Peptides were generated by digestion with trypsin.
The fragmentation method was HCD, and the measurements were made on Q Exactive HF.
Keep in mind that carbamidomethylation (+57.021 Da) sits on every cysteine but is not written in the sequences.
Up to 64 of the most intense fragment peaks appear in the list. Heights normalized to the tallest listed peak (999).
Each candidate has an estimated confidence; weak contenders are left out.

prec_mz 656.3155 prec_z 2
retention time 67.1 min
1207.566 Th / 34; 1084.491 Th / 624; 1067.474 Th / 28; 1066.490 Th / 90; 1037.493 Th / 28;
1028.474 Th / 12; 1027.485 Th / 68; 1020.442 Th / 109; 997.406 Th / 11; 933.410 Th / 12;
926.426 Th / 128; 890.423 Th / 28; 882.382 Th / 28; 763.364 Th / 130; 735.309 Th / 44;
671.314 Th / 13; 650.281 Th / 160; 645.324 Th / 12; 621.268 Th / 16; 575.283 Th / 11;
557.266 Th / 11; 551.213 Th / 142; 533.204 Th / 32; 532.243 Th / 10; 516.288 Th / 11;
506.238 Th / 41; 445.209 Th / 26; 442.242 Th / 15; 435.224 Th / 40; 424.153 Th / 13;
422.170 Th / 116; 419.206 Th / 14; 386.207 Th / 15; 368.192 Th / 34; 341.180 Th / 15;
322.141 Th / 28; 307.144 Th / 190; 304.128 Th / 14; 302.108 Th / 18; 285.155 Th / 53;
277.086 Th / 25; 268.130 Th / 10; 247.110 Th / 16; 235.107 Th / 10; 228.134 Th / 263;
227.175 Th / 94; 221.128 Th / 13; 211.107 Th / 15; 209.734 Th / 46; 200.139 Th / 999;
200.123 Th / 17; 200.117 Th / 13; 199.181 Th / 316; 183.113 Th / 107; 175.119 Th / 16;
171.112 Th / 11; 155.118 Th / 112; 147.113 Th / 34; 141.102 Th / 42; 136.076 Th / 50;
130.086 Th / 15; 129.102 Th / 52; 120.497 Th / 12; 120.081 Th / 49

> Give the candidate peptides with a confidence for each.
NIGTYLVEDCK
Conf.: very strong, 99%
Other contenders: none in contention

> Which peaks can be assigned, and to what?
129.102 [y1-H2O] | 130.086 [y1-NH3] | 136.076 [imm. Y] | 147.113 [y1] | 171.112 [IG internal] | 200.139 [a2] | 211.107 [b2-NH3] | 228.134 [b2] | 268.130 [b3-NH3] | 285.155 [b3] | 304.128 [GTY-H2O internal] | 307.144 [y2] | 322.141 [GTY internal] | 368.192 [b4-H2O] | 386.207 [b4] | 422.170 [y3] | 435.224 [IGTY internal] | 532.243 [b5-NH3] | 533.204 [y4-H2O] | 551.213 [y4] | 645.324 [b6-NH3] | 650.281 [y5] | 763.364 [y6] | 926.426 [y7] | 1066.490 [y9-H2O] | 1067.474 [y9-NH3] | 1084.491 [y9]
Apparently also in the isolation window: LISDFNDSPM[+15.9949]R (2+, m/z 655.81): 175.119 [y1] | 227.175 [b2] | 419.206 [y3] | 506.238 [y4] | 621.268 [y5] | 735.309 [y6] | 882.382 [y7] | 997.406 [y8]